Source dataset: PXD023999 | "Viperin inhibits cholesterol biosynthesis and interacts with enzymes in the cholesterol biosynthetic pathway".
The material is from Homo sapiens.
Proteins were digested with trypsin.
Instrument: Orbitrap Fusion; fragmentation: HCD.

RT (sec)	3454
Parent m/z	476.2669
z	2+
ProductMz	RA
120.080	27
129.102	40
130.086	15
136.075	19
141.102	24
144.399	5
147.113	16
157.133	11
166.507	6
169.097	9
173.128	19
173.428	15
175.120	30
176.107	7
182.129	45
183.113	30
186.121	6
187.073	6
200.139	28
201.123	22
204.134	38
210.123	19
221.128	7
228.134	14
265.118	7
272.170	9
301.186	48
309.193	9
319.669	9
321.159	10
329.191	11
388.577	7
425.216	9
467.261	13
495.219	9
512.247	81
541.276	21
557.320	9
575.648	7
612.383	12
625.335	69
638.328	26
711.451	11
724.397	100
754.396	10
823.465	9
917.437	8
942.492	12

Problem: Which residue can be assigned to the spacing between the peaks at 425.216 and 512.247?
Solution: It works out to 87.031, which fits serine (S) (residue mass 87.032).

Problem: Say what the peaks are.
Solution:
mz,ion
175.120,y1
425.216,y3
512.247,y4
625.335,y5
724.397,y6
823.465,y7
228.134,b2
321.159,y2-NH3
495.219,y4-NH3
210.123,b2-H2O
309.193,b3-H2O
200.139,a2
467.261,prec-H2O²⁺
173.128,LS-CO internal
183.113,LS-H2O internal
201.123,LS internal
136.075,imm(Y)

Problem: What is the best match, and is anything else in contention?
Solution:
  QVVLSSYR, firm, 99%

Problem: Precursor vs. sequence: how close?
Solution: Using the theoretical m/z of 476.2665, one obtains an error of +0.8 ppm.

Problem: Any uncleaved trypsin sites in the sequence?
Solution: It has none.

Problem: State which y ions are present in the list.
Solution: y1, y3, y4, y5, y6 and y7.

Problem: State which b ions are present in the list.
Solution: b2.